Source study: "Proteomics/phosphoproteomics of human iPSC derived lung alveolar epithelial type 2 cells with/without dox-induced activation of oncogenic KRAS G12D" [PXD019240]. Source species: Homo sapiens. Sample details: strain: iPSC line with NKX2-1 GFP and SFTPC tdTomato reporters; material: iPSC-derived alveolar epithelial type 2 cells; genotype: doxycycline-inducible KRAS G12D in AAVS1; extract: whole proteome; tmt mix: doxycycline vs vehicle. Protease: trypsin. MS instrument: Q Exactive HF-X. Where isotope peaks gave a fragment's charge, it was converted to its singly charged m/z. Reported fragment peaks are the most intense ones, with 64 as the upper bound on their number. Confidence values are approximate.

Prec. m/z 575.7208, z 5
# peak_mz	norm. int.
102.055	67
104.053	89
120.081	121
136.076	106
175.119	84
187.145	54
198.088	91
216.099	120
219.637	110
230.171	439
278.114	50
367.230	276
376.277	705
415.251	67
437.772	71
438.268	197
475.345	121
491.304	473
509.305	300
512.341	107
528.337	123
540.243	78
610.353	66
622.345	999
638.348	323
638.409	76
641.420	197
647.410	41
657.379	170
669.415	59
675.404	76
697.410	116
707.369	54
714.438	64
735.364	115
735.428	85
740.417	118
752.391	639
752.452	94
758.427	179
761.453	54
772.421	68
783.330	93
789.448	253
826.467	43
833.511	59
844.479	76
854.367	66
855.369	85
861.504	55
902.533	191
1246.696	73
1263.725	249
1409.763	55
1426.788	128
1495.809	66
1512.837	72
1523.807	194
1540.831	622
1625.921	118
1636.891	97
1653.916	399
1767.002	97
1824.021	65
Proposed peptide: (tmt)-HAAENPGK(tmt)YNILGTNTIMDK(tmt), probability 99%
Modified residues: a TMT 6/10/11-plex tag on the N-terminus, a TMT 6/10/11-plex tag on K8 and a TMT 6/10/11-plex tag on K20
Molecular formula: C118[13C]12H211N30[15N]3O37S
Calculated mass: 2873.5678 Da
Share of listed intensity explained: 76%
Backbone bonds with an ion: 15 of 19
Source protein: Heterogeneous nuclear ribonucleoprotein U (HNRNPU, Q00839)
Position in protein: 517-536
Assignments: 376.277 y1, 491.304 y2, 622.345 y3, 735.428 y4, 367.230 b1, 438.268 b2, 219.637 b2++, 509.305 b3, 638.348 b4, 752.391 b5, 1263.725 b8, 1426.788 b9, 1540.831 b10, 1653.916 b11, 1767.002 b12, 1824.021 b13, 735.364 b5-NH3, 1246.696 b8-NH3, 1409.763 b9-NH3, 1523.807 b10-NH3, 1636.891 b11-NH3, 610.353 a4, 1512.837 a10, 1625.921 a11, 198.088 TN-H2O internal, 216.099 TN internal, 278.114 YN internal, 512.341 PGK(tmt) internal, 675.404 PGK(tmt)Y internal, 789.448 PGK(tmt)YN internal, 902.533 PGK(tmt)YNI internal, 102.055 Imm-E, 104.053 Imm-M, 136.076 Imm-Y, 230.171 cleaved tag